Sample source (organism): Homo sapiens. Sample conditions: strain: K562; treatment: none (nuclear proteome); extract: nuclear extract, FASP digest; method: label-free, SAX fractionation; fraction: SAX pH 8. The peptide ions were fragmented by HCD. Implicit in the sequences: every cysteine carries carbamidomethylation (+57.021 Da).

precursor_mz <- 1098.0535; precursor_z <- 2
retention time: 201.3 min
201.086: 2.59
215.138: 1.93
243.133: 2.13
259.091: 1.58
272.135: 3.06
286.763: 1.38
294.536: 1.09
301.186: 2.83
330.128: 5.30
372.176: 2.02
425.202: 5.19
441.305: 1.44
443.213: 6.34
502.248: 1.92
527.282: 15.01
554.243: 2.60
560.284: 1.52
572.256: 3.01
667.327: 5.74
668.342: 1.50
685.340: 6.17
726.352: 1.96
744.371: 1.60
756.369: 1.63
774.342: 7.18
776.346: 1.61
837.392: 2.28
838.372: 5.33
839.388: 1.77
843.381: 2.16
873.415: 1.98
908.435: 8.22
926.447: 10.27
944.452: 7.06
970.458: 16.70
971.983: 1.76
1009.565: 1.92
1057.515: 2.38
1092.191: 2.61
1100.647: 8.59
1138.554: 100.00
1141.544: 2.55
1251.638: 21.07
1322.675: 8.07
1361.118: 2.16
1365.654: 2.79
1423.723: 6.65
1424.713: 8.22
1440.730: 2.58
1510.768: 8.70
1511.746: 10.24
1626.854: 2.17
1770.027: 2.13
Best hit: ELAEELSTALPAPVSCPEGPK
Reliability: 0.90
Other candidates: none
Chemical formula: C95H155N23O34S; Theoretical neutral mass: 2194.0828 Da; Mass error: +4.4 ppm; Measured neutral mass: 2194.092 Da; Residues whose order the peaks leave open: E1-L2, A3-E4, P11-A12, S15-C16, P17-E18, G19-K21
Labelled peaks: 301.186 (y3), 527.282 (y5), 774.342 (y7), 970.458 (y9), 1138.554 (y11), 1251.638 (y12), 1423.723 (y14), 1510.768 (y15), 243.133 (b2), 443.213 (b4), 572.256 (b5), 685.340 (b6), 873.415 (b8), 944.452 (b9), 1322.675 (b13), 425.202 (b4-H2O), 554.243 (b5-H2O), 667.327 (b6-H2O), 926.447 (b9-H2O), 215.138 (a2), 201.086 (internal AE), 259.091 (internal EE), 330.128 (internal AEE), 372.176 (internal EEL)